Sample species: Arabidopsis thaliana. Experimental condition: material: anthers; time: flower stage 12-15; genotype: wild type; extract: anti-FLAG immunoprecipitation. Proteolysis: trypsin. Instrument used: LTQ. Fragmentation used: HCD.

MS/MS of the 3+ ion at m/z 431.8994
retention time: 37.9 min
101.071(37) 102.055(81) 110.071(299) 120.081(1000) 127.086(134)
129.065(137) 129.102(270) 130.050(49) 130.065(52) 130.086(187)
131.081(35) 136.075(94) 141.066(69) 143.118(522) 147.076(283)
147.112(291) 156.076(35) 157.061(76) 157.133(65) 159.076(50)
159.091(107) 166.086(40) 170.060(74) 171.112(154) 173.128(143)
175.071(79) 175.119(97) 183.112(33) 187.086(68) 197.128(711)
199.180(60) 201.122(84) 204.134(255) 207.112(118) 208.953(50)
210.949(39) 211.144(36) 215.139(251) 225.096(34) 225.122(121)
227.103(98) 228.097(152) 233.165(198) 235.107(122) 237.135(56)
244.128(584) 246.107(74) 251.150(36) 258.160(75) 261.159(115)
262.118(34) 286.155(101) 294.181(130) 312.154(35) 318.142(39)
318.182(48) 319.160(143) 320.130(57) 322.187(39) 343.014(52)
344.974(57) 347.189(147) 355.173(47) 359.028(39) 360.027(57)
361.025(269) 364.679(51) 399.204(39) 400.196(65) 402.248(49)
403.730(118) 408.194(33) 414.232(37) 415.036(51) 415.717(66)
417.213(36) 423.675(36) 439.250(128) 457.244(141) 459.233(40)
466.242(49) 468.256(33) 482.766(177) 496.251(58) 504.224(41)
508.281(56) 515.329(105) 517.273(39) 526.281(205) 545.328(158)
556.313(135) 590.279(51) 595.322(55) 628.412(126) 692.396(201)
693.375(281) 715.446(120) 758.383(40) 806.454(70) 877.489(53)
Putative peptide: ELSSALHVYFK (prob. 99%)
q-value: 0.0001 | Observed mass: 1292.676 Da | Residues whose order the peaks leave open: E1-L2
Ion assignments: 120.081 (immonium F); 110.071 (immonium H); 147.112 (y(1)); 693.375 (y(5)); 129.102 (y(1)-H2O); 215.139 (a(2)); 526.281 (y(9)++); 130.086 (y(1)-NH3); 482.766 (y(8)++); 228.097 (SSA-H2O internal); 347.189 (y(5)++); 457.244 (y(3)); 556.313 (y(4)); 294.181 (y(2)); 439.250 (y(7)++); 225.122 (b(2)-H2O); 403.730 (y(6)++); 136.075 (immonium Y); 102.055 (a(1)); 246.107 (SSA internal); 806.454 (y(6)); 400.196 (HVY internal); 877.489 (y(7)); 517.273 (y(9)-H2O++); 322.187 (ALH internal); 312.154 (b(3)-H2O)